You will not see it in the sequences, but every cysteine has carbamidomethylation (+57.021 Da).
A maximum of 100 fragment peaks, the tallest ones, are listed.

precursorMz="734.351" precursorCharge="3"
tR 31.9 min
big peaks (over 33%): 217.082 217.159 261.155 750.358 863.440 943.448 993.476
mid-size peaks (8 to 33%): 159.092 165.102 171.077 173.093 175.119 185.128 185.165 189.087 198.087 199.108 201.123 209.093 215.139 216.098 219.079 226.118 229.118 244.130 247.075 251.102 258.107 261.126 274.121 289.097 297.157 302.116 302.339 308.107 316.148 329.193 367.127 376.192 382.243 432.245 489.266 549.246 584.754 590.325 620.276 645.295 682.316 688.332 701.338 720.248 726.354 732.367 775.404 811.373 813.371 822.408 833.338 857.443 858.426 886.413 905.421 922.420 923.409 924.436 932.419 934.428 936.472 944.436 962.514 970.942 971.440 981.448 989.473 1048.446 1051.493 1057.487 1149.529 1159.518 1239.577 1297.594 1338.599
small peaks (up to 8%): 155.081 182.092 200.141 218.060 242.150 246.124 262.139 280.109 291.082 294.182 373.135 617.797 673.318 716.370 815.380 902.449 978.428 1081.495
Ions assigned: 175.12 y1 +R, 376.19 y4 +GSG, 590.33 y6 +TL, 750.36 y7 +C, 863.44 y8 +L, 962.51 y9 +V, 549.25 b9^2, 584.75 b10^2 +A, 620.28 b11^2 +A, 1338.60 b12 +V, 726.35 b13^2 +L, 970.94 y18-H2O^2, 971.44 y18-NH3^2, 215.14 a2
Peptide: LEDSHHYSQAAVLCTLGSGR 90%
Modifications: only the fixed ones
Chemical formula: C92H145N29O32S
Intensity explained: 19%
Bond coverage: 8 of 19
Measured neutral mass: 2200.031 Da
Order not shown by the fragments: L1-Q9, T15-L16, G17-G19

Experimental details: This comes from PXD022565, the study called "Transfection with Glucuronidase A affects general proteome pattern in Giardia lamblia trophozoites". The analysed material came from Giardia duodenalis assemblage B. Conditions of this sample: strain: WBC6; material: trophozoites; genotype: wild type (untransfected); medium: modified TYI-S-33. Peptides were produced with trypsin as the protease. How were the spectra acquired? On Q Exactive HF, using HCD.